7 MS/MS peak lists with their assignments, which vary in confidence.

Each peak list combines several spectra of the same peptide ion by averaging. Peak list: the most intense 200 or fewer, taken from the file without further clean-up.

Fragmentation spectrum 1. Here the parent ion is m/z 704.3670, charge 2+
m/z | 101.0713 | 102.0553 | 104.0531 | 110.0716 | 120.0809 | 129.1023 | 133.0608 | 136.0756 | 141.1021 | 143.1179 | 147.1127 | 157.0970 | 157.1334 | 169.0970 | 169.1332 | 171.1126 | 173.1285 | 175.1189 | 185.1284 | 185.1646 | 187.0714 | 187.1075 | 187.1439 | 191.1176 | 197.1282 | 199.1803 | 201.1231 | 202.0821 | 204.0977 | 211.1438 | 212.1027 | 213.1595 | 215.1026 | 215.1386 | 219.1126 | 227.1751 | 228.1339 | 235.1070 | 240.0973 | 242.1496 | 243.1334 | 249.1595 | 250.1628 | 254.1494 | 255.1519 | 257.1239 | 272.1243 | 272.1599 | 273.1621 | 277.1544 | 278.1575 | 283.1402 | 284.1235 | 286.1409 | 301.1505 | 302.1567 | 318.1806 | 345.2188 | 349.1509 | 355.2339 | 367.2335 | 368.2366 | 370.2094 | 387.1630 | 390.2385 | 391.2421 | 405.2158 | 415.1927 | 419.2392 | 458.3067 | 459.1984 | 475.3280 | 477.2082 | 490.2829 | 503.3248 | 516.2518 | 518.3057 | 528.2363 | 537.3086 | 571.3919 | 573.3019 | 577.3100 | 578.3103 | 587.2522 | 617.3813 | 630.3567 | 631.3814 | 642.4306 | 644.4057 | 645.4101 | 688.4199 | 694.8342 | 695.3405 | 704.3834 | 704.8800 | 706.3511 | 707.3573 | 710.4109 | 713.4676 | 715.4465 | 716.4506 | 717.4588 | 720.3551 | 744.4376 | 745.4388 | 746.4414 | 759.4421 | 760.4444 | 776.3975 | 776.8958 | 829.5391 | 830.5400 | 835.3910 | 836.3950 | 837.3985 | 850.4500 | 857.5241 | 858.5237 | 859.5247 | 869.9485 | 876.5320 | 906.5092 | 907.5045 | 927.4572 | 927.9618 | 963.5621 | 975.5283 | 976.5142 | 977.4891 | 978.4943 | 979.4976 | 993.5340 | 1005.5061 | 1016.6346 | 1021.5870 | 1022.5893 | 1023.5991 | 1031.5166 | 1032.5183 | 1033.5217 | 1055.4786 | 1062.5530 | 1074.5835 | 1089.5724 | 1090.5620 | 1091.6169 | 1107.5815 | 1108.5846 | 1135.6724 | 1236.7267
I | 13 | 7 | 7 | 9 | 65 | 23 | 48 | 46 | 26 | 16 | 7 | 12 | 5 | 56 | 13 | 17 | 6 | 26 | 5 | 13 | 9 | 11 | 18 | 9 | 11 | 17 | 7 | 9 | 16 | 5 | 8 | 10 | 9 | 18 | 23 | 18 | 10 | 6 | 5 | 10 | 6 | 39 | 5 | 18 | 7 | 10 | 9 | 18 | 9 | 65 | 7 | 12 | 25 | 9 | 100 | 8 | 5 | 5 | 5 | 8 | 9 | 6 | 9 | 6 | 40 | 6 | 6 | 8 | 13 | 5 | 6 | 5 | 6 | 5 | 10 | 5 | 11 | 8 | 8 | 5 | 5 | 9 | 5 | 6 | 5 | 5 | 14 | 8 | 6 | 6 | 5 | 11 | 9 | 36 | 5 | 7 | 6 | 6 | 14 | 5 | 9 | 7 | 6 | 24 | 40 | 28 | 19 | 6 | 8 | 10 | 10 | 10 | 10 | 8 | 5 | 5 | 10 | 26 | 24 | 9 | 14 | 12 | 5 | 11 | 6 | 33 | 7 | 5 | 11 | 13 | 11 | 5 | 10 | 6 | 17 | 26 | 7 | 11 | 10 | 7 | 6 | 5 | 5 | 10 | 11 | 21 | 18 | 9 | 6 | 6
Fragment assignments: 133.0608 y1 | 204.0977 y2 | 301.1505 y3 | 415.1927 y4 | 277.1544 b2 | 390.2385 b3 | 503.3248 b4 | 631.3814 b5 | 759.4421 b6 | 906.5092 b7 | 993.5340 b8 | 1107.5815 b9 | 187.0714 y2-17 | 283.1402 y3-18 | 284.1235 y3-17 | 975.5283 b8-18 | 976.5142 b8-17 | 1089.5724 b9-18 | 1090.5620 b9-17 | 249.1595 a2 | 475.3280 a4 | 349.1509 int(FSN) | 355.2339 int(LLQ) | 370.2094 int(LQQ) | 477.2082 int(QFSN) | 101.0713 immonium Q | 120.0809 immonium F | 136.0756 immonium Y | 250.1628 a2+i | 278.1575 b2+i | 302.1567 y3+i | 391.2421 b3+i | 760.4444 b6+i | 907.5045 b7+i | 1108.5846 b9+i
Proposed sequence: YLLLQQFSNPAN, 0.99
Theoretical neutral mass: 1406.7194 Da
Bond coverage: 10 of 11
Stretches of unproven order: Y1-L2

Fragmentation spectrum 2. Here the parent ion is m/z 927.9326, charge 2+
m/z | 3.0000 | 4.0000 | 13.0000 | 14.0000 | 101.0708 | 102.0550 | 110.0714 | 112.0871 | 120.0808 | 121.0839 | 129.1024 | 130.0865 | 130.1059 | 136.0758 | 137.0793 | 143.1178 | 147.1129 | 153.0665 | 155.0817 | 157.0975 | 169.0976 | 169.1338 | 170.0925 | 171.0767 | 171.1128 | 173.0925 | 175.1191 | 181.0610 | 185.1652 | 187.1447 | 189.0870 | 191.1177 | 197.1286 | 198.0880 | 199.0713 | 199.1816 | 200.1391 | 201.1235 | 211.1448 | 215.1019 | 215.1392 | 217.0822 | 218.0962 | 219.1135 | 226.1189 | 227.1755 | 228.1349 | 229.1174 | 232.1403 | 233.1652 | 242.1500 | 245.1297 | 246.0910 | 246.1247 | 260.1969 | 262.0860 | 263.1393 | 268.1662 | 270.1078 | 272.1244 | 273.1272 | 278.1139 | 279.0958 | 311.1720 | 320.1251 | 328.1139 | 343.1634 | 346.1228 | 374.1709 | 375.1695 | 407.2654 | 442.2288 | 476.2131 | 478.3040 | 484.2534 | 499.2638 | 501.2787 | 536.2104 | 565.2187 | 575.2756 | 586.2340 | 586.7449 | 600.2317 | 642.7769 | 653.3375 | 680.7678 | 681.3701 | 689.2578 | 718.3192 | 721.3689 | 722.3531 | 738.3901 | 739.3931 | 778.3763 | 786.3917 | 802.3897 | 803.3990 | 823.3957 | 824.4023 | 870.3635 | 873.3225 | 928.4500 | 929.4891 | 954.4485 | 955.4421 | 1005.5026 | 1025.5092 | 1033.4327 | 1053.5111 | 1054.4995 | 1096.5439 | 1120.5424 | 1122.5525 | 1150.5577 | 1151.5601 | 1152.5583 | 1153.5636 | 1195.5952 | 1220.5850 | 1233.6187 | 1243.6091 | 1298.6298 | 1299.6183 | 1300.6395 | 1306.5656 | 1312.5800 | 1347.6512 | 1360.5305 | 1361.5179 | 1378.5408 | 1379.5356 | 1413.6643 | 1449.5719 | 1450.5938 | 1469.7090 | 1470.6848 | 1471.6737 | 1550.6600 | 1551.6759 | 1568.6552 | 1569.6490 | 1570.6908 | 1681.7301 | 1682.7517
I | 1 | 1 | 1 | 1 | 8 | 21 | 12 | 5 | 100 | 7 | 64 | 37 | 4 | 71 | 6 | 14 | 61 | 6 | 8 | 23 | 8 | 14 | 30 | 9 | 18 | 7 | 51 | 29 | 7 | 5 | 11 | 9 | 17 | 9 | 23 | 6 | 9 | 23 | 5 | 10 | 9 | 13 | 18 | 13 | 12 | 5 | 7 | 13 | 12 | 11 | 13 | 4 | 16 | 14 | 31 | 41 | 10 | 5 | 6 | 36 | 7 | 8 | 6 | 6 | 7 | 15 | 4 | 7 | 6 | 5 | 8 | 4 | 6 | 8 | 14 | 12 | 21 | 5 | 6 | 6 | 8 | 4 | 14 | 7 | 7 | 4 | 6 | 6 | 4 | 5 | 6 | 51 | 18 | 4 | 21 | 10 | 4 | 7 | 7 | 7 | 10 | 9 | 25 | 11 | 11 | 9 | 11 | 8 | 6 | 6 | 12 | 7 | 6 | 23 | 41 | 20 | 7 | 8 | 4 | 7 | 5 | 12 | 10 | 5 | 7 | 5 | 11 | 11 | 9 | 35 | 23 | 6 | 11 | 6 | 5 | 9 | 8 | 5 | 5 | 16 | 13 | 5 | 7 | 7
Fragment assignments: 175.1191 y1 | 575.2756 y5 | 722.3531 y6 | 823.3957 y7 | 954.4485 y8 | 1053.5111 y9 | 1150.5577 y10 | 1298.6298 y11 | 1413.6643 y12 | 1470.6848 y13 | 157.0975 b2 | 272.1244 b3 | 442.2288 b5 | 802.3897 b8 | 1551.6759 b15 | 1681.7301 y15-17 | 129.1024 a2 | 102.0550 immonium E | 112.0871 immonium R-17 | 120.0808 immonium F | 121.0839 immonium F+i | 130.1059 a2+i | 273.1272 b3+i | 803.3990 b8+i | 824.4023 y7+i | 955.4421 y8+i | 1054.4995 y9+i | 1299.6183 y11+i | 1300.6395 y11+2i | 1471.6737 y13+i | 1682.7517 y15-17+i
Proposed sequence: GVDLGDF[+0.9840]PVMTFAEAER, 0.99
Theoretical neutral mass: 1853.8506 Da
Bond coverage: 13 of 16
Stretches of unproven order: G1-V2, A13-A15

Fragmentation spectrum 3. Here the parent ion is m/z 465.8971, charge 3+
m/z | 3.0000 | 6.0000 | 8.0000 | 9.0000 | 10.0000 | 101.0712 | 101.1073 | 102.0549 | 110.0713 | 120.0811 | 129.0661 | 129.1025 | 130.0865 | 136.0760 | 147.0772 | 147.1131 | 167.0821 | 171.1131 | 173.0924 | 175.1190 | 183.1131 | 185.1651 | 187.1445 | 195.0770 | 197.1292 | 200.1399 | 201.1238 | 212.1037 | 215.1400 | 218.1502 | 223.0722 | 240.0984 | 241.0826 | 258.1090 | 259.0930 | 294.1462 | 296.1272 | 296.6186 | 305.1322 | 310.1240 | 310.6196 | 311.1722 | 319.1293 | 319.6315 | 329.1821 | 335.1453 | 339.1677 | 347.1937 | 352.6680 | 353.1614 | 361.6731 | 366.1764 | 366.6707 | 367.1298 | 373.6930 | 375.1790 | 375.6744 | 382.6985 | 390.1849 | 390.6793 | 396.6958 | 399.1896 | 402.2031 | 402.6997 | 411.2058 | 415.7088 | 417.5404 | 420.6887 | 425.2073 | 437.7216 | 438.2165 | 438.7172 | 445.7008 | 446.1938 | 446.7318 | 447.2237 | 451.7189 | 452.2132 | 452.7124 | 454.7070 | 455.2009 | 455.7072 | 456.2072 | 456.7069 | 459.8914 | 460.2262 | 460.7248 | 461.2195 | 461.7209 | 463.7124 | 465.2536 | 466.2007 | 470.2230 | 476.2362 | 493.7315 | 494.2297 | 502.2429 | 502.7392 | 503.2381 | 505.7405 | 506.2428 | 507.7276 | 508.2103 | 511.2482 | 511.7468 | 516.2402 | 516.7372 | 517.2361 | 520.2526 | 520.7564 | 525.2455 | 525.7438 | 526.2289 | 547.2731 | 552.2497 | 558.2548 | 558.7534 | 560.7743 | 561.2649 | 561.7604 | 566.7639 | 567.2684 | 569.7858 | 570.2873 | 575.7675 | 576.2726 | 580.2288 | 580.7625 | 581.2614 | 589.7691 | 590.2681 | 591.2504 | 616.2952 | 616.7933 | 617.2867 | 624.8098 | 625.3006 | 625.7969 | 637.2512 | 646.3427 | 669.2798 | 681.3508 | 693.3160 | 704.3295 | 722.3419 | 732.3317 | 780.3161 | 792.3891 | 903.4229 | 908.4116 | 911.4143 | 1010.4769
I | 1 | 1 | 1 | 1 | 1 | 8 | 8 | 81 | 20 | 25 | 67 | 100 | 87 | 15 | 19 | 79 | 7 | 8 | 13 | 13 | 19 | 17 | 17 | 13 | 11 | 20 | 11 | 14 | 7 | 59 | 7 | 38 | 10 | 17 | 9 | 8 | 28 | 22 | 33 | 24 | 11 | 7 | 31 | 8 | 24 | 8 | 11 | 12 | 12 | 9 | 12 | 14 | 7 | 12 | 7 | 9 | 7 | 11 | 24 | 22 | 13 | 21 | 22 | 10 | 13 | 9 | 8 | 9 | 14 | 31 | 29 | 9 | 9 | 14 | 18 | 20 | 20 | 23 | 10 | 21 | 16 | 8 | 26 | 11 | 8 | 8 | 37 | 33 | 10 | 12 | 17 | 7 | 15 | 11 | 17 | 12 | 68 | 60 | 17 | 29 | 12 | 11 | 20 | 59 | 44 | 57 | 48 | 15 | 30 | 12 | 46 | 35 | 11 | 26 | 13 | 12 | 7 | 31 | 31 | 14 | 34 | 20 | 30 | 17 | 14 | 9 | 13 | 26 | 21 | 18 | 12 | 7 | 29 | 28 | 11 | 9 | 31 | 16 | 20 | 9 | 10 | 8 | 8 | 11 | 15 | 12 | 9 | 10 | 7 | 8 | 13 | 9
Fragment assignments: 147.1131 y1 | 218.1502 y2 | 347.1937 y3 | 476.2362 y4 | 547.2731 y5 | 646.3427 y6 | 463.7124 y8^2 | 520.2526 y9^2 | 569.7858 y10^2 | 258.1090 b2 | 129.1025 y1-18 | 130.0865 y1-17 | 200.1399 y2-18 | 201.1238 y2-17 | 908.4116 y8-18 | 454.7070 y8-18^2 | 455.2009 y8-17^2 | 511.2482 y9-18^2 | 624.8098 y11-18^2 | 240.0984 b2-18 | 241.0826 b2-17 | 339.1677 b3-18 | 732.3317 b6-18 | 903.4229 b8-17 | 102.0549 a1 | 329.1821 a3 | 459.8914 parent-18^3 | 508.2103 int(QVLE[+37.9559]) | 101.0712 immonium Q | 101.1073 immonium K | 455.7072 y8-17^2+i | 460.2262 parent-18^3+i | 511.7468 y9-18^2+i | 520.7564 y9^2+i | 570.2873 y10^2+i
Proposed sequence: EQVLEIVAEEAK plus a potassium ion in place of a proton (+37.956 Da), site not determined, 0.99

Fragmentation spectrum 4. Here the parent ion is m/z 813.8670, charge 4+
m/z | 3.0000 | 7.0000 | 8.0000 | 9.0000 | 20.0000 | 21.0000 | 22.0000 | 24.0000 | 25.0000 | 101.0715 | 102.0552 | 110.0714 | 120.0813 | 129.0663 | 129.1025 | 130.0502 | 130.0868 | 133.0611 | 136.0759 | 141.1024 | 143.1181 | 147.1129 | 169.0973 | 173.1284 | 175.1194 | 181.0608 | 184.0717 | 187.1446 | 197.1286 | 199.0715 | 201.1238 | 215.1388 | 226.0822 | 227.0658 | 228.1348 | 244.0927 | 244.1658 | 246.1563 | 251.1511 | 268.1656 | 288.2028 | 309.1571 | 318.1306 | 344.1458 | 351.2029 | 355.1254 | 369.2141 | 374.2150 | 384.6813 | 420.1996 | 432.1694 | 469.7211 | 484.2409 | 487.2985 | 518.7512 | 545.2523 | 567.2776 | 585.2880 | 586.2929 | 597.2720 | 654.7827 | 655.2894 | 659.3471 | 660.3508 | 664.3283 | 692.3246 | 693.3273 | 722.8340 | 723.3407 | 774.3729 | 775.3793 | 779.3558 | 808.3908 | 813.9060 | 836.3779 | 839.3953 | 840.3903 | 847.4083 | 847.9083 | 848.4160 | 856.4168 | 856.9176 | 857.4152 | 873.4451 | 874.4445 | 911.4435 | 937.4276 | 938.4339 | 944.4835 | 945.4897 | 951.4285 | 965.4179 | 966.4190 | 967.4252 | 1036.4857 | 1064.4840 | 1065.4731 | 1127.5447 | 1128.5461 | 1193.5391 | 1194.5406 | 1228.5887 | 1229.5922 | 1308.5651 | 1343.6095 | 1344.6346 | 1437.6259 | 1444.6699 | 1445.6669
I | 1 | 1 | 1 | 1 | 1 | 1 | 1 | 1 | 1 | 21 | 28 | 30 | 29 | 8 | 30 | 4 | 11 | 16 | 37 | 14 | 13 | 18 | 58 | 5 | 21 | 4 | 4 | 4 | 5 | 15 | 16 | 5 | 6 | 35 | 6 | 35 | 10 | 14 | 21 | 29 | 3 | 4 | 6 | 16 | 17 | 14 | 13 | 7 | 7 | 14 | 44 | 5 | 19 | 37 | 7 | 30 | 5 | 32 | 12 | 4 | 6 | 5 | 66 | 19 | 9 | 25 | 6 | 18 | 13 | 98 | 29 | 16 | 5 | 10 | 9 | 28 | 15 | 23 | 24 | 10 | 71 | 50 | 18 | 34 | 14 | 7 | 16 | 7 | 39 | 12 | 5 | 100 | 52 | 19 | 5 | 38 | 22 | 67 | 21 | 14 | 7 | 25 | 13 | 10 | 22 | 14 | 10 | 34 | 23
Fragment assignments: 351.2029 y6^2 | 873.4451 y8 | 944.4835 y9 | 432.1694 b3 | 545.2523 b4 | 692.3246 b5 | 779.3558 b6 | 836.3779 b7 | 965.4179 b8 | 1064.4840 b9 | 1193.5391 b10 | 597.2720 b10^2 | 1308.5651 b11 | 654.7827 b11^2 | 856.4168 y8-17 | 664.3283 a5 | 808.3908 a7 | 937.4276 a8 | 1036.4857 a9 | 244.0927 int(ADG) | 268.1656 int(PAV) | 344.1458 int(VEN[+0.9840]) | 369.2141 int(PAVT) | 484.2409 int(PAVTD) | 101.0715 immonium Q | 102.0552 immonium E | 110.0714 immonium H | 120.0813 immonium F | 136.0759 immonium Y | 655.2894 b11^2+i | 693.3273 b5+i | 857.4152 y8-17+i | 874.4445 y8+i | 938.4339 a8+i | 945.4897 y9+i | 966.4190 b8+i | 967.4252 b8+2i | 1065.4731 b9+i | 1194.5406 b10+i
Proposed sequence: YMHLFSGEVEN[+0.9840]PPAVTDM[+15.9949]SN[+0.9840]AADGDLQARV, 0.90
Theoretical neutral mass: 3251.4387 Da
Bond coverage: 12 of 29
Stretches of unproven order: Y1-H3, P12-A21, D23-G24, D25-V30

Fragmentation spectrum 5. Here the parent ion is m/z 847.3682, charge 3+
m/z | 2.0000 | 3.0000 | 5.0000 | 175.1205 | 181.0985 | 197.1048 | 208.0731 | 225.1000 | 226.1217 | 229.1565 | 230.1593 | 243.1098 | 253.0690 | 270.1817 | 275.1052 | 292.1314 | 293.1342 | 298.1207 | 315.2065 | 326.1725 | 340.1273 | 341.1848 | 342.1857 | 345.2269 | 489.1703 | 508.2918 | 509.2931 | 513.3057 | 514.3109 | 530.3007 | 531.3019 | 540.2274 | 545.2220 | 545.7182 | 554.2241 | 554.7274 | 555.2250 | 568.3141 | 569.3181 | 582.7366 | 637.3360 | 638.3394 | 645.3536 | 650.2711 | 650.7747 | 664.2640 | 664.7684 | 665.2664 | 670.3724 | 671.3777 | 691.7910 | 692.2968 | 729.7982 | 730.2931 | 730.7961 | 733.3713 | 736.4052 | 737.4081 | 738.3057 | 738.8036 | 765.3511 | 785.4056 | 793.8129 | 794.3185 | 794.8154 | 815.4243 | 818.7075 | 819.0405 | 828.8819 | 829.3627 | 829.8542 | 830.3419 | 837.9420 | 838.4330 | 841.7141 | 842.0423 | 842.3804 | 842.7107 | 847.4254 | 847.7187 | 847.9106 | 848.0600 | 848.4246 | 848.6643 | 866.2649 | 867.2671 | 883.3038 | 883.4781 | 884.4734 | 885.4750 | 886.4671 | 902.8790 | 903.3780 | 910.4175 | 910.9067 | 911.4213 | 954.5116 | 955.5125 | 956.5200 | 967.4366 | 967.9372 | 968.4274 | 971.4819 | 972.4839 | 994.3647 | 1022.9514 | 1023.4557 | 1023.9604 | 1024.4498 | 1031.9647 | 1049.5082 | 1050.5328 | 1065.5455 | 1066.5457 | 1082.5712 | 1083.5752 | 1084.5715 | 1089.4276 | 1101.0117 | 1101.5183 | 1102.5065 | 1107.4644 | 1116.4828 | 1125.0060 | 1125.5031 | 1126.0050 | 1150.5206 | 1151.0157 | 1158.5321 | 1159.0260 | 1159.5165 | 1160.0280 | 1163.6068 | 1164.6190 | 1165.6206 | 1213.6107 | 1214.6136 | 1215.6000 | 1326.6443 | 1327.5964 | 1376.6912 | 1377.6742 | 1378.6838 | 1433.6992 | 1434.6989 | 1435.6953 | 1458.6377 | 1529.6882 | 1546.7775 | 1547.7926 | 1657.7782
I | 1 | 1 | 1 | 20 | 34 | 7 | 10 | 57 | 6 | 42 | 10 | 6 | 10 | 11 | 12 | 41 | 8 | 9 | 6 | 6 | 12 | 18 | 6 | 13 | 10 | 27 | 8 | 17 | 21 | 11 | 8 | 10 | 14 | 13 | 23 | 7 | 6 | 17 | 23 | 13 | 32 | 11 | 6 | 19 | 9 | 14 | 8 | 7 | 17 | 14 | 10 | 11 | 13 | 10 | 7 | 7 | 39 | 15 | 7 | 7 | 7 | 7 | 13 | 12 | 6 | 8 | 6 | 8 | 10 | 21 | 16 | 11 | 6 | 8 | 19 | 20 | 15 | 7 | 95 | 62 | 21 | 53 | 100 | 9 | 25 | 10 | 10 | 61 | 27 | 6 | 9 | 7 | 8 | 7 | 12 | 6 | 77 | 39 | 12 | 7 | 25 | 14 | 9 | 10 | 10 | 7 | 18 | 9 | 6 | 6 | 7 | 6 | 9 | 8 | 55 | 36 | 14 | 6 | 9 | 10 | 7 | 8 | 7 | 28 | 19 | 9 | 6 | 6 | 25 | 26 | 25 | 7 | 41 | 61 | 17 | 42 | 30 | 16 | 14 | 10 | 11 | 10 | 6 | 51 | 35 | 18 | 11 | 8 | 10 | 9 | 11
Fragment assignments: 670.3724 y5 | 785.4056 y6 | 971.4819 y7 | 1458.6377 y11 | 1529.6882 y12 | 765.3511 y12^2 | 1657.7782 y14 | 829.3627 y14^2 | 910.9067 y15^2 | 967.9372 y16^2 | 1031.9647 y17^2 | 1125.0060 y18^2 | 292.1314 b2 | 1327.5964 y10-17 | 1022.9514 y17-18^2 | 1023.4557 y17-17^2 | 1116.4828 y18-17^2 | 275.1052 b2-17 | 841.7141 parent-17^3 | 293.1342 b2+i | 671.3777 y5+i | 829.8542 y14^2+i | 830.3419 y14^2+2i | 842.0423 parent-17^3+i | 842.3804 parent-17^3+2i | 842.7107 parent-17^3+3i | 911.4213 y15^2+i | 968.4274 y16^2+i | 972.4839 y7+i | 1023.9604 y17-17^2+i | 1024.4498 y17-17^2+2i | 1125.5031 y18^2+i | 1126.0050 y18^2+2i
Proposed sequence: YQWQNYGAANEN[+0.9840]EWDGYRFK, 0.80 / YQWQNYGAAN[+0.9840]ENEWDGYRFK, 0.20

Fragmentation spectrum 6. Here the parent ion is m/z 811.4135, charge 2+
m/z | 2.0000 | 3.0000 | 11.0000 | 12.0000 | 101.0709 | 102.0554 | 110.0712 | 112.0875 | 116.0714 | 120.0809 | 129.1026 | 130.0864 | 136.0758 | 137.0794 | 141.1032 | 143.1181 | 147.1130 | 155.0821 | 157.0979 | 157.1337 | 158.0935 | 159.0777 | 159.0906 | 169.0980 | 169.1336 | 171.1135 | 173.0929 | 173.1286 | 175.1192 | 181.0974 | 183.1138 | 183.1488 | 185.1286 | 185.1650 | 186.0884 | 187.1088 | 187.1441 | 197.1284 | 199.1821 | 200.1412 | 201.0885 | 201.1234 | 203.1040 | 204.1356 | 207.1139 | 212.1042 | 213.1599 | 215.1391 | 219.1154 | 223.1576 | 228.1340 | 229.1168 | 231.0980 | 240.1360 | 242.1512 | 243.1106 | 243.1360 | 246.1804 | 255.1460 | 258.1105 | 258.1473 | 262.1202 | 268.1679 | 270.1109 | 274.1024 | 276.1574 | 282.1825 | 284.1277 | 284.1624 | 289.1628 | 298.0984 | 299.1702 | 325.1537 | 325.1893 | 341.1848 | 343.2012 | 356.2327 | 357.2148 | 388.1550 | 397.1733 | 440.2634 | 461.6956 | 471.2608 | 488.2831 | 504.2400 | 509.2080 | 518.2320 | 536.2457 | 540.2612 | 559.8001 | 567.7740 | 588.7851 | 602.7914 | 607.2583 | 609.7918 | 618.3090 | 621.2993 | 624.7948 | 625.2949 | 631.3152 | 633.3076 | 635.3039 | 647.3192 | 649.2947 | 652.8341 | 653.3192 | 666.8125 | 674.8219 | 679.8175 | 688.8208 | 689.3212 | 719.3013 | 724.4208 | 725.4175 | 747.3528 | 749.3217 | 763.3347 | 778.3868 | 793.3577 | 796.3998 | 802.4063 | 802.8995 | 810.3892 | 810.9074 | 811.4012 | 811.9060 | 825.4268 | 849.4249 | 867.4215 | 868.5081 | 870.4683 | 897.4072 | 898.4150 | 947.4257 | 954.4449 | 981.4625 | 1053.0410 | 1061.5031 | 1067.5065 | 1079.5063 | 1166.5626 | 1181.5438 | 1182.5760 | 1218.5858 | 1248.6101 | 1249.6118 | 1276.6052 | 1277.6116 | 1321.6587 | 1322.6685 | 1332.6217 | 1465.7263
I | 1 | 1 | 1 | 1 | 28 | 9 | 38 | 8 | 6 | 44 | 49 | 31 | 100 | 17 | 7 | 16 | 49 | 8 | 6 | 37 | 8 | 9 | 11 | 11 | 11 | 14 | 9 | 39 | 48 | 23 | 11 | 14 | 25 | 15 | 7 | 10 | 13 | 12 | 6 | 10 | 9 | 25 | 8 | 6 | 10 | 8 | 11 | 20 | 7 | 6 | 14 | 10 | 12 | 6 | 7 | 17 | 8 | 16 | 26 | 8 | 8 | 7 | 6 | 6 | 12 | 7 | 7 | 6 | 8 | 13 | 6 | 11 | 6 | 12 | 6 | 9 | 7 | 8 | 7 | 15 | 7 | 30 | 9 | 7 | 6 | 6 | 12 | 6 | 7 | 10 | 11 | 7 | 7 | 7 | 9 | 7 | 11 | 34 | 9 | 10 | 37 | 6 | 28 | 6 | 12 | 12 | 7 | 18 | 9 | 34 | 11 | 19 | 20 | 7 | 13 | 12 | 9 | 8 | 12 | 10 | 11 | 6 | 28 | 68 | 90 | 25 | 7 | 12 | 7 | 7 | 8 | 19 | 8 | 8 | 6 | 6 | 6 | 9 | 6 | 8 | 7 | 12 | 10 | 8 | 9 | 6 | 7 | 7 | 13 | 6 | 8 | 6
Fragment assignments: 147.1130 y1 | 246.1804 y2 | 488.2831 y4 | 1079.5063 y9 | 540.2612 y9^2 | 1166.5626 y10 | 185.1286 b2 | 343.2012 b4 | 793.3577 b8 | 1248.6101 b12 | 129.1026 y1-18 | 130.0864 y1-17 | 356.2327 y3-18 | 357.2148 y3-17 | 471.2608 y4-17 | 1061.5031 y9-18 | 631.3152 y11-18^2 | 268.1679 b3-18 | 325.1893 b4-18 | 157.1337 a2 | 802.4063 parent-18^2 | 101.0709 immonium Q | 102.0554 immonium E | 802.8995 parent-18^2+i | 1249.6118 b12+i
Proposed sequence: ALTGLSPDEIVNQVK plus a potassium ion in place of a proton (+37.956 Da), site not determined, 0.99

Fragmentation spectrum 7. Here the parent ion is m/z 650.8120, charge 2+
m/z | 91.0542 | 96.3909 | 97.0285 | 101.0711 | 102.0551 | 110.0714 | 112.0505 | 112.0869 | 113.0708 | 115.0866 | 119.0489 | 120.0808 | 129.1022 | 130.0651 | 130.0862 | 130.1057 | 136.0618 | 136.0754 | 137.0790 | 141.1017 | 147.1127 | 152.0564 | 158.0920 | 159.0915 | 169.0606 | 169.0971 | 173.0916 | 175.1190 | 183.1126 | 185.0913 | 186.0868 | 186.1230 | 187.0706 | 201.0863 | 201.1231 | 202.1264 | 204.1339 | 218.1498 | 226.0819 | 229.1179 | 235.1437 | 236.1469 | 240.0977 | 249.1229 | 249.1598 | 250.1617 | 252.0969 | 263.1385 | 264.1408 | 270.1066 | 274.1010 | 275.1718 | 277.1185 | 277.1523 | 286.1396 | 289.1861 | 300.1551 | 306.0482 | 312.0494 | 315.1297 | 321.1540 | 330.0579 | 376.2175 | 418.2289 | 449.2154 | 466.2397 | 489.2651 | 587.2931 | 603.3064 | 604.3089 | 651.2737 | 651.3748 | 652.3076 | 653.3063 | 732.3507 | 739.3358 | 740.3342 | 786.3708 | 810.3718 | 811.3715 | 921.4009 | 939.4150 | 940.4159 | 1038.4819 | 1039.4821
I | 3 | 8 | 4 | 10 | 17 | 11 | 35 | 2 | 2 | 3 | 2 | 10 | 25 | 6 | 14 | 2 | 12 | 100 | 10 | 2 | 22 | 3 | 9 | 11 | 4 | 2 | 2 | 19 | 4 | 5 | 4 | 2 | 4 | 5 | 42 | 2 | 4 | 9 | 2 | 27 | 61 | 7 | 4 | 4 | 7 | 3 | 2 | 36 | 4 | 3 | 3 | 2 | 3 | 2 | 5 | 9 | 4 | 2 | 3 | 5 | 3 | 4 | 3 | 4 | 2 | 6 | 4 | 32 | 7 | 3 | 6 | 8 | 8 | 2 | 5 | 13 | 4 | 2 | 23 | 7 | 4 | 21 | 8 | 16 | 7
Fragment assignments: 175.1190 y1 | 466.2397 y3 | 739.3358 y6 | 810.3718 y7 | 939.4150 y8 | 1038.4819 y9 | 263.1385 b2 | 158.0920 y1-17 | 321.1540 y2-17 | 449.2154 y3-17 | 921.4009 y8-18 | 235.1437 a2 | 169.0606 int(GE-18) | 173.0916 int(EA-28) | 187.0706 int(GE) | 201.0863 int(EA) | 201.1231 int(VE-28) | 229.1179 int(VE) | 274.1010 int(SGE) | 300.1551 int(VEA) | 315.1297 int(GEQ) | 101.0711 immonium Q | 102.0551 immonium E | 112.0869 immonium R-17 | 136.0754 immonium Y | 137.0790 immonium Y+i | 202.1264 int(VE-28)+i | 236.1469 a2+i | 264.1408 b2+i | 740.3342 y6+i | 811.3715 y7+i | 940.4159 y8+i | 1039.4821 y9+i
Proposed sequence: VYVEASGEQYR, 0.99
Theoretical neutral mass: 1299.6095 Da
Bond coverage: 6 of 10
Stretches of unproven order: V1-Y2, S6-E8, Q9-Y10

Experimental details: Species of origin: Escherichia coli. The method of fragmentation was HCD.